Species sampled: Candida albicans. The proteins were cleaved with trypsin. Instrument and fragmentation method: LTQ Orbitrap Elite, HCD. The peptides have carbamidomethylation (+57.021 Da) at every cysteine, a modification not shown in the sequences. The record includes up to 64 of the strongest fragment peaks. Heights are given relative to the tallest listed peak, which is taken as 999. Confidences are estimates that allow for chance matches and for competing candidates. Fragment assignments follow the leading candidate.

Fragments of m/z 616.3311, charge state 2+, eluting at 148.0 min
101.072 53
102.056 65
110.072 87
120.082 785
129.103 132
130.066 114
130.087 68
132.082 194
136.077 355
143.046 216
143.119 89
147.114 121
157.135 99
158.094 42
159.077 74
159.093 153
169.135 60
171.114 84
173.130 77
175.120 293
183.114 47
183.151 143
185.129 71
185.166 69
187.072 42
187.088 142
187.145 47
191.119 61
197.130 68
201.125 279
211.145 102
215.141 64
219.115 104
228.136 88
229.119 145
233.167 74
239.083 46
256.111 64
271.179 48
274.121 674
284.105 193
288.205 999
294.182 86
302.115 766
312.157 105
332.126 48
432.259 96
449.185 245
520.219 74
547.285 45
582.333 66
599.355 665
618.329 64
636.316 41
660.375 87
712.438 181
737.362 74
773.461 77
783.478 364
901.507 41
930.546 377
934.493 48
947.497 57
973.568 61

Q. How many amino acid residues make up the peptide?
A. The peptide has 10 residues.

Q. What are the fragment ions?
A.
175.120,y1
288.205,y2
599.355,y5
712.438,y6
783.478,y7
930.546,y8
302.115,b2
449.185,b3
520.219,b4
158.094,y1-17
271.179,y2-17
582.333,y5-17
284.105,b2-18
274.121,a2
157.135,AL-28 internal
169.135,PV-28 internal
183.151,LP-28 internal
185.129,AL internal
191.119,FA-28 internal
197.130,PV internal
201.125,DI-28 internal
211.145,LP internal
219.115,FA internal
229.119,DI internal
312.157,PVD internal
120.082,immonium F
159.093,immonium W

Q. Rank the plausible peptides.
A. DWFALPVDIR [99%]